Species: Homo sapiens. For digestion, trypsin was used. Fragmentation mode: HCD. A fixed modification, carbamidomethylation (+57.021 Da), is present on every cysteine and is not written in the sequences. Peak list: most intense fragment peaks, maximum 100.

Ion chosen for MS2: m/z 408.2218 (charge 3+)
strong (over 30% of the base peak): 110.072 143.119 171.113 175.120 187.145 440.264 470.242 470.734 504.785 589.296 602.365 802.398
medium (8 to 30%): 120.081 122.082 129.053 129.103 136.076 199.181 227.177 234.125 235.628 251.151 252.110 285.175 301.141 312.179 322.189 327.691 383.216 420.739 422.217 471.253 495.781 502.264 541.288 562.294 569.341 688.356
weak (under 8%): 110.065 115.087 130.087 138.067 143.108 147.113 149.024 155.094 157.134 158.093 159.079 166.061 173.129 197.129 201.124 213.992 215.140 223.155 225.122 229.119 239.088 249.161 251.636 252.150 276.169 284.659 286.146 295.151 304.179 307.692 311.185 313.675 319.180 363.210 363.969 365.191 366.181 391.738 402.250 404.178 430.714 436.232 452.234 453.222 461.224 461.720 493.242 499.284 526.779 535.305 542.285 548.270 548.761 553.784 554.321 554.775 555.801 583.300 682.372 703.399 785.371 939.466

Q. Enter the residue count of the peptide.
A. Residue count: 11.

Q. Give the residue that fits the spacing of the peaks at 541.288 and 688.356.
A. The difference is 147.068, which corresponds to phenylalanine (F), residue mass 147.068.

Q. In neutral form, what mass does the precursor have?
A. 1221.644 Da, which is the difference m/z − 1.00728 multiplied by 3.

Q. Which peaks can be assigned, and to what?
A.
imm(H)	110.072
imm(F)	120.081
a2	143.119
y1-17	158.093
b2	171.113
y1	175.120
y4^2+	235.628
y2-17	295.151
y2	312.179
internal-AIH	322.189
y3	383.216
internal-AIHN	436.232
y4-18	452.234
y4-17	453.222
y8-18^2+	461.224
y8-17^2+	461.720
y9^2+	526.779
b5	535.305
y5	541.288
y10-17^2+	553.784
y10^2+	562.294
b6	682.372
y6	688.356
y7-17	785.371
y7	802.398
y8	939.466

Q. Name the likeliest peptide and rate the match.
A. VAIHNFASAHR
ID confidence: 0.99
Next best: n/a

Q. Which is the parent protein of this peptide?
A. Coiled-coil domain-containing protein 15 (CCDC15, Q0P6D6), residues 935 to 945.

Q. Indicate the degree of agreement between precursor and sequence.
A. Calculation gives m/z 408.2195, hence an error of +5.6 ppm.